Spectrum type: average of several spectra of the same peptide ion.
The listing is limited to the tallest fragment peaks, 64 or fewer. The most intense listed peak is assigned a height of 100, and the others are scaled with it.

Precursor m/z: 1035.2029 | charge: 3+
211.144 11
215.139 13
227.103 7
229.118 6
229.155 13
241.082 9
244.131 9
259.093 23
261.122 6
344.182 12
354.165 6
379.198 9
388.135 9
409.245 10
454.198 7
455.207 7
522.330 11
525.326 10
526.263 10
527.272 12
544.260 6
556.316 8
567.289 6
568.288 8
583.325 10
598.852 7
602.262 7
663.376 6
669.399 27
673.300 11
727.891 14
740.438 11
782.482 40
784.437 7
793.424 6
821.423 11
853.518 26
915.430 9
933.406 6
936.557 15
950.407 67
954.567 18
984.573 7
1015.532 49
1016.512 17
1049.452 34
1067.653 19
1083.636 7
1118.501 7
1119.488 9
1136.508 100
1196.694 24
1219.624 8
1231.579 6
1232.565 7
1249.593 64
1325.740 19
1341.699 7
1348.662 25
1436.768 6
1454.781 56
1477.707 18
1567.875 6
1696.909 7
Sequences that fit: {"LPPTLFIATLEEELEVISVCNLSGEVC[Carbamidomethyl]K": "50%", "PLPTLFIATLEEELEVISVCNLSGEVC[Carbamidomethyl]K": "35%"}
Fragment assignments for the leading candidate: b13 (1454.78); b7 (782.48); b6 (669.40); b8 (853.52); b11 (1196.69); b10 (1067.65); b12 (1325.74); b9 (954.57); b9-H2O (936.56); int. TLE (344.18); b2 (211.14); b5 (522.33); b4 (409.25); int. EEE (388.14); int. PPTLF (556.32); b15 (1696.91); b13-H2O (1436.77); b14 (1567.88)

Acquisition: Species: Escherichia coli. Fragmentation mode: HCD.